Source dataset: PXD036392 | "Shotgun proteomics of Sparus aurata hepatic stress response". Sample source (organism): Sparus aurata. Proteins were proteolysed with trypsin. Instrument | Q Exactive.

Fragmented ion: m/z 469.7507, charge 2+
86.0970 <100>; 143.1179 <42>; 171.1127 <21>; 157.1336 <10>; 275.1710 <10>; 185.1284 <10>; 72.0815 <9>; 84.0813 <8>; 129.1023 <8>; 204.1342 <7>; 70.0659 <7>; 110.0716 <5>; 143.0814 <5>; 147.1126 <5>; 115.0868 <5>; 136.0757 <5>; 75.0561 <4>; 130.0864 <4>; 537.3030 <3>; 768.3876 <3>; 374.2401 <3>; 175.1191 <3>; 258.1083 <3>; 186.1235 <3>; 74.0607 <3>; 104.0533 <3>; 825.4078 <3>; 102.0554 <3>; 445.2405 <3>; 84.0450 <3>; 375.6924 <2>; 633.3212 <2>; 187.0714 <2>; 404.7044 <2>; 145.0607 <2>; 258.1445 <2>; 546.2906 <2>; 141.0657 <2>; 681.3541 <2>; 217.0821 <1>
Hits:
- LGSGSYVAGK | 0.99
Molecular formula: C41H67N11O14 | Monoisotopic mass: 937.4869 Da | Bonds covered: 8 of 9 | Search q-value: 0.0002 | Source protein: Glutathione S-transferase rho (LOC115578778, A0A671U4W1) | Organism: Sparus aurata | Precursor neutral mass: 937.487 Da | Order not shown by the fragments: G4-S5
Assignments: 72.0815 [imm V] | 84.0813 [imm K-NH3] | 86.0970 [imm L/I] | 129.1023 [y1-H2O+] | 130.0864 [y1-NH3+] | 136.0757 [imm Y] | 143.1179 [a2+] | 145.0607 [internal-GS] | 147.1126 [y1+] | 171.1127 [b2+] | 186.1235 [y2-H2O+] | 204.1342 [y2+] | 258.1445 [b3+] | 275.1710 [y3+] | 374.2401 [y4+] | 375.6924 [y8-H2O++] | 537.3030 [y5+] | 681.3541 [y7+] | 768.3876 [y8+] | 825.4078 [y9+]